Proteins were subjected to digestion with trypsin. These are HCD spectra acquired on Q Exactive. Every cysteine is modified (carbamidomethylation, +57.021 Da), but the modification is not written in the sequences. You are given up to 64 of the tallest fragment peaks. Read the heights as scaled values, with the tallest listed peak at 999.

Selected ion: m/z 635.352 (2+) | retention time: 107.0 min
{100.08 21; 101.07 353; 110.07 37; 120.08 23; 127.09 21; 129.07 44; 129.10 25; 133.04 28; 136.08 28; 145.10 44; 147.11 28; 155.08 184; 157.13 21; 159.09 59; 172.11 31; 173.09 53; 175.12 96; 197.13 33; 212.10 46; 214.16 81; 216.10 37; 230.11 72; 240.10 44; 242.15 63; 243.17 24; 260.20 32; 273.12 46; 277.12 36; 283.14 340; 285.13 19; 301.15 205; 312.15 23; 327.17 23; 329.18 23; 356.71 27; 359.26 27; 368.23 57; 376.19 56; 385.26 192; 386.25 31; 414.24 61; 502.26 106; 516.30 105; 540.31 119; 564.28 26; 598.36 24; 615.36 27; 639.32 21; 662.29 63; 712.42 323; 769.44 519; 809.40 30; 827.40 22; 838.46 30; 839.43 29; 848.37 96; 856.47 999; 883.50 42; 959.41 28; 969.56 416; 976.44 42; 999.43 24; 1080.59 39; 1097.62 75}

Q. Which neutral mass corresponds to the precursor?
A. The value is 1268.689 Da, the product of (m/z − 1.00728) and 2.

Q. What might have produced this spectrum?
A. ATQLSGPVMPIR
Assignment confidence: very strong, 99%

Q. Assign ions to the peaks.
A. 101.07 imm. Q; 145.10 a2; 155.08 b2-H2O; 173.09 b2; 175.12 y1; 197.13 internal-PV; 212.10 internal-TQ-H2O; 214.16 internal-QL-CO; 230.11 internal-TQ; 242.15 internal-QL; 283.14 b3-H2O; 301.15 b3; 329.18 internal-QLS; 356.71 y6^2; 368.23 y3-NH3; 385.26 y3; 414.24 b4; 516.30 y4; 540.31 y10-H2O^2; 615.36 y5; 712.42 y6; 769.44 y7; 838.46 y8-H2O; 856.47 y8; 969.56 y9; 1080.59 y10-NH3; 1097.62 y10

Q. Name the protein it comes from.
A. Large ribosomal subunit protein eL13 (RPL13, P41125, Gallus gallus), residues 147 to 158.